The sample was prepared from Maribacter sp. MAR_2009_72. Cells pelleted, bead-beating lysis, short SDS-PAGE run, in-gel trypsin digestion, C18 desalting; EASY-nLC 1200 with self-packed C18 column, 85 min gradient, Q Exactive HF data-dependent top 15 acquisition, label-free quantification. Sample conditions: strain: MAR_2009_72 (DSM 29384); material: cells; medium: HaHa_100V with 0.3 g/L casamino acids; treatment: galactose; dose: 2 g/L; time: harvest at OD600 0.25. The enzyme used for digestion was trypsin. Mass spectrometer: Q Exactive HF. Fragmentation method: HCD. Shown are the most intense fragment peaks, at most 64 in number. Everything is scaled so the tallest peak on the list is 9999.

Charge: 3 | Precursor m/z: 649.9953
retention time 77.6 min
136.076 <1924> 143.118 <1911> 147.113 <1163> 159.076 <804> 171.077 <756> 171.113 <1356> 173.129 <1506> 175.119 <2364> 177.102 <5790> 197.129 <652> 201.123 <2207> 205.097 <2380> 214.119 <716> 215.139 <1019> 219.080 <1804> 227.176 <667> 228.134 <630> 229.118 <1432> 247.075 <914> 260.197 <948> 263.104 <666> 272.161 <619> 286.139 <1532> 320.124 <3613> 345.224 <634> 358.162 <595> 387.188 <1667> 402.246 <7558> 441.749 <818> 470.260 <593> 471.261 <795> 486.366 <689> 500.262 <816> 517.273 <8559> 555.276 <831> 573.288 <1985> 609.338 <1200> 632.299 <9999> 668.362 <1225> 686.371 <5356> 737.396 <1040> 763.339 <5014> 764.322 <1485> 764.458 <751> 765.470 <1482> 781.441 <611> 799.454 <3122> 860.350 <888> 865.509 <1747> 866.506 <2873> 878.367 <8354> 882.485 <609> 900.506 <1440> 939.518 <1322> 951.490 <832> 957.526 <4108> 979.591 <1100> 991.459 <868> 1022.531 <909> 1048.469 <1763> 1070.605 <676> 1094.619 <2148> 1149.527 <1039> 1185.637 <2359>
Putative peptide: KSIEDILTGLDMDN(deam)GAVR
Estimated confidence: very strong
Modified residues: deamidation on N14
Monoisotopic mass: 1946.9619 Da
Precursor mass error: +1.1 ppm
Intensity explained: 72%
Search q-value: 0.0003
Observed mass: 1946.964 Da
Ions assigned:
y1: 175.119
y3: 345.224
y4: 402.246
y5: 517.273
y6: 632.299
y7: 763.339
y8: 878.367
y9: 991.459
y10: 1048.469
y11: 1149.527
b5: 573.288
b6: 686.371
b7: 799.454
b8: 900.506
b9: 957.526
b10: 1070.605
b11: 1185.637
y8-H2O: 860.350
b5-H2O: 555.276
b6-H2O: 668.362
b7-H2O: 781.441
b8-H2O: 882.485
b8-H2O^2+: 441.749
b9-H2O: 939.518
b9-H2O^2+: 470.260
int. GL-CO: 143.118
int. TG: 159.076
int. GL: 171.113
int. SI-CO: 173.129
int. LT-H2O: 197.129
int. SI: 201.123
int. LT: 215.139
int. DM-CO: 219.080
int. IL: 227.176
int. GAV: 228.134
int. DI: 229.118
int. DM: 247.075
int. LTG: 272.161
int. GLD: 286.139
int. IED: 358.162
int. TGLD: 387.188